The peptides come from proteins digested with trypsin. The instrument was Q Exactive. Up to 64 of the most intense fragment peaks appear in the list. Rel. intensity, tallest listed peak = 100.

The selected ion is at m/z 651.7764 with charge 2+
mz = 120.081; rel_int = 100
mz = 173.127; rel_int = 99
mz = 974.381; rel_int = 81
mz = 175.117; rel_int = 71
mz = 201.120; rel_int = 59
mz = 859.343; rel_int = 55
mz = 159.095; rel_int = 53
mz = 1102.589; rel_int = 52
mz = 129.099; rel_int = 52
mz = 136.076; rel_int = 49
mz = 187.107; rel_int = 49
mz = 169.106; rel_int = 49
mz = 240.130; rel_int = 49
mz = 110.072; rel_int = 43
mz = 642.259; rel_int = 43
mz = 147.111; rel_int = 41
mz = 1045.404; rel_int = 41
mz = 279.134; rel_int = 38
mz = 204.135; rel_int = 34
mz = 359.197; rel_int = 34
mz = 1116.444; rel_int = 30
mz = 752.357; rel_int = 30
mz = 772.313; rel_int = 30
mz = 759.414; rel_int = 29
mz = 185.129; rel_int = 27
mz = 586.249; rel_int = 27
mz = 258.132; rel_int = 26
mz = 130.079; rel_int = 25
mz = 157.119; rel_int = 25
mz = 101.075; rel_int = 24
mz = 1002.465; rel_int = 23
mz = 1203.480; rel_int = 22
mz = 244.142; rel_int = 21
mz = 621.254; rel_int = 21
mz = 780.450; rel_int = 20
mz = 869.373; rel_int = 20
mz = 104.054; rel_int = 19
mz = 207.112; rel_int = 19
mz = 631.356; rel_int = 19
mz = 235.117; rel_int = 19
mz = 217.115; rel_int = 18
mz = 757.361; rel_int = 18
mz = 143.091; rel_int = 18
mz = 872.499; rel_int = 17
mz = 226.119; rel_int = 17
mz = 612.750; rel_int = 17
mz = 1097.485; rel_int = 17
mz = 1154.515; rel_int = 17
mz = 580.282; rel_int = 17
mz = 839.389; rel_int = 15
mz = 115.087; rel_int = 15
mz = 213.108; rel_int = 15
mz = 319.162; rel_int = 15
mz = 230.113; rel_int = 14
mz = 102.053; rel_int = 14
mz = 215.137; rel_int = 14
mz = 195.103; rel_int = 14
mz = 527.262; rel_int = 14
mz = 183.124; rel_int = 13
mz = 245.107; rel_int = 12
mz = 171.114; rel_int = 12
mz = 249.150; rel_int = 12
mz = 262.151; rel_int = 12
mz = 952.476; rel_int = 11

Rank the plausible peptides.
VSAADSGEYVC[Methylthio]R, 99%

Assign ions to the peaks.
Y immonium 136.076; y_1+ 175.117; b_2+ 187.107; internal SAA 230.113; b_3-H2O+ 240.130; y_4+ 586.249; y_6+ 772.313; y_7+ 859.343; y_8+ 974.381; y_9+ 1045.404; y_10+ 1116.444; y_11+ 1203.480